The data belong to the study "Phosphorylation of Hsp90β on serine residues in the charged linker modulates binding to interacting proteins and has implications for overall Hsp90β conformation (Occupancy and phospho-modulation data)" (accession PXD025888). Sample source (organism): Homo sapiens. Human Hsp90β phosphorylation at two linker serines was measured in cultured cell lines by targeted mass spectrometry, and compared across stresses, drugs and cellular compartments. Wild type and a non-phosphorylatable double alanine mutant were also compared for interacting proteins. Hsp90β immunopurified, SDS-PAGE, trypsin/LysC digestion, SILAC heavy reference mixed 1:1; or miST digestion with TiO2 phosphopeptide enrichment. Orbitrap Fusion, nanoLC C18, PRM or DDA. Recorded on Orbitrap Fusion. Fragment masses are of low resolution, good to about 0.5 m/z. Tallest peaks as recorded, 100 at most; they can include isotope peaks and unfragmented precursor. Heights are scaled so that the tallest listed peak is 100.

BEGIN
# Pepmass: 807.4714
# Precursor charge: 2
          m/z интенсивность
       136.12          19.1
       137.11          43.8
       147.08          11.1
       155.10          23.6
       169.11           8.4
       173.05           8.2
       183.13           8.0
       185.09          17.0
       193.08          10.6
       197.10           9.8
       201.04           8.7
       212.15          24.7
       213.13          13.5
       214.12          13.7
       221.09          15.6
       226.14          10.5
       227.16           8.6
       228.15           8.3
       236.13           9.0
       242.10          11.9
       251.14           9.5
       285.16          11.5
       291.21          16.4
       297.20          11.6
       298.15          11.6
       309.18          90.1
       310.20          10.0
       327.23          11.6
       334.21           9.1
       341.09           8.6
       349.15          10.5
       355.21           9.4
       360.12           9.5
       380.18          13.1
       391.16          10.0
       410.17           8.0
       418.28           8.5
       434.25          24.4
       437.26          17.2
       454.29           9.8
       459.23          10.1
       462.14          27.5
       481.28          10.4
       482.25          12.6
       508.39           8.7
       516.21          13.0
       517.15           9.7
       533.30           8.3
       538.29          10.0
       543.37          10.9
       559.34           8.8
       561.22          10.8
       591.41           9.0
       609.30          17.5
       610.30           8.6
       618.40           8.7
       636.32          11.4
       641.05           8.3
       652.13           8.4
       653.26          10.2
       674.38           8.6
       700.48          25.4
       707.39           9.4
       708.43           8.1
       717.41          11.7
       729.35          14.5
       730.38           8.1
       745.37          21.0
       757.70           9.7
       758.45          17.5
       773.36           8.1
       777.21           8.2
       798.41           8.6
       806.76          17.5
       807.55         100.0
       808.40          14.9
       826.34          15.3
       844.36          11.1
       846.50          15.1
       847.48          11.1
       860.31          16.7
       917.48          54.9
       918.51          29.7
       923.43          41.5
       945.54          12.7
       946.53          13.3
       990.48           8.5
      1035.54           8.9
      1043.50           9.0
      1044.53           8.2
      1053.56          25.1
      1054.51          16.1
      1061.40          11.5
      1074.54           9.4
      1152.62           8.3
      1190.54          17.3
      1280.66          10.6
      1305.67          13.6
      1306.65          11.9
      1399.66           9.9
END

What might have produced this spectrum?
{"GYLGAVK(+8.01)PLAGAAGAPGK(+8.01)": "99%"}

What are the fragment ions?
immonium Y 136.12
y1-H2O 137.11
y1 155.10
a2 193.08
y2 212.15
b2 221.09
y3-H2O 291.21
y3 309.18
b3 334.21
y4 380.18
b4 391.16
a5 434.25
y5 437.26
y11++ 459.23
b5 462.14
y6 508.39
a6 533.30
b6-H2O 543.37
b6 561.22
y8 636.32
y15++ 641.05
y9 707.39
p-H2O++ 798.41
y11 917.48
y11 13C 918.51
b11 1035.54
y12 1053.56
y12 13C 1054.51
y13 1152.62
y15 1280.66
b15 1305.67
b15 13C 1306.65

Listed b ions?
b2, b3, b4, b5, b6, b11 and b15.

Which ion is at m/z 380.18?
m/z 380.18 is identified as y4, representing the last 4 residues (APGK), charge 1+.